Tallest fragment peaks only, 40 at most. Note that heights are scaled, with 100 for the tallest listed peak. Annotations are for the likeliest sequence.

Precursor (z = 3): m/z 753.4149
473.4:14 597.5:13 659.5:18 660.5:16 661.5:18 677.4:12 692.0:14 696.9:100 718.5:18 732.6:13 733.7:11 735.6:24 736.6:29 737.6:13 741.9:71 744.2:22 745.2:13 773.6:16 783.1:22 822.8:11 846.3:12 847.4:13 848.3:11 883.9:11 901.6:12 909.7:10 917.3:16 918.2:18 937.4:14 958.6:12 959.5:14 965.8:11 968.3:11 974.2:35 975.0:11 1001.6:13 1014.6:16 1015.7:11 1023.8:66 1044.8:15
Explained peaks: 901.6 (y8), 597.5 (y10++ +EY), 661.5 (y11++ +K), 917.3 (y16++), 974.2 (y17++ +L), 1023.8 (y18++ +V), 937.4 (b9)
Ranking: {"VLVLDQGLVKEYDSPDNLLK": "probable, 90%"}
Mods: none | Molecular formula: C102H168N24O33 | Intensity explained: 22% | Backbone bonds with an ion: 6 of 19 | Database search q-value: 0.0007 | Precursor neutral mass: 2257.223 Da

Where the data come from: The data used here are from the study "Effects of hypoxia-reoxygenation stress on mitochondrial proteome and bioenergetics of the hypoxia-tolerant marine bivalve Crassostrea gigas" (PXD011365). Species: Magallana gigas. Sample conditions: material: gill mitochondria; extract: phosphoprotein-enriched mitochondrial proteins. For digestion, trypsin was used. Fragment tolerance: 0.5 m/z.